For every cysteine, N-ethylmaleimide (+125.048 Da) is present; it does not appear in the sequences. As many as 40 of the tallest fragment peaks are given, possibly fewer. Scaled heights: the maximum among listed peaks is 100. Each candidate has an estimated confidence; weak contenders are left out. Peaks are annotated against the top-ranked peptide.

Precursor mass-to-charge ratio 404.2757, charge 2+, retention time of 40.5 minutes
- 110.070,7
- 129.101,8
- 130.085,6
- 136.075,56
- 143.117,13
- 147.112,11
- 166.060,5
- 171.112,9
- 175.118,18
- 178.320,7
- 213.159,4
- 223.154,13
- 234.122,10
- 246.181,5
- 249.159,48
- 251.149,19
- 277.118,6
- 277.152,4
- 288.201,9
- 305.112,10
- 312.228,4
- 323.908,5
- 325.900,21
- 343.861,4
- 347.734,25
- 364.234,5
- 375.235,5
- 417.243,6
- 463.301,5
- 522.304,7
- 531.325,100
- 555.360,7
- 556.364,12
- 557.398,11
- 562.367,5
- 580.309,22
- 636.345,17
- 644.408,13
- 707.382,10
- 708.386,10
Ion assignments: 110.070 = immonium H; 129.101 = y1-H2O; 130.085 = y1-NH3; 147.112 = y1; 223.154 = a2; 246.181 = y2; 251.149 = b2; 312.228 = internal LVV; 347.734 = y6++; 364.234 = b3; 463.301 = b4; 557.398 = y5; 562.367 = b5
Call: LHLVVVK - almost certain
PTMs: none
Monoisotopic mass: 806.5378 Da
Intensity explained: 22%
Precursor neutral mass: 806.537 Da
Termini: one end was not made by the enzyme
Order not fixed by the main ion series: none

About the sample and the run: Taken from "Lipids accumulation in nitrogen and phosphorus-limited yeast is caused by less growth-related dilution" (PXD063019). The study's record names Yarrowia lipolytica and Rhodotorula toruloides. Digestion of the proteins employed trypsin. The fragments were produced by HCD.